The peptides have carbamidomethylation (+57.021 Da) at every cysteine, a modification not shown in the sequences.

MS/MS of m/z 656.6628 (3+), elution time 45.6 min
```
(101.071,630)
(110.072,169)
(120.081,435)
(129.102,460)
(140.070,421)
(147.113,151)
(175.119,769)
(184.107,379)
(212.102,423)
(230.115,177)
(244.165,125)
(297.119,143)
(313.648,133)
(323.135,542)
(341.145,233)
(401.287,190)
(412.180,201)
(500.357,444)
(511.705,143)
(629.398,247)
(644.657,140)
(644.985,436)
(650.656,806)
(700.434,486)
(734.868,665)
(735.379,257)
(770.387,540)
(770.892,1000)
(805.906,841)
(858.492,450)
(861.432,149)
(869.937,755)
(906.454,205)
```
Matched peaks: no ion series assigned
Peptide: no peptide assigned
Neutral mass: 1966.967 Da

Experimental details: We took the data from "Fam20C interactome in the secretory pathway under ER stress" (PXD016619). Organism(s): Homo sapiens. Experimental condition: strain: HepG2; material: cells; genotype: FLAG-tagged Fam20C overexpression; extract: anti-FLAG immunoprecipitation, in-gel digest. Protein cleavage by trypsin. Recorded with HCD fragmentation (instrument: Q Exactive).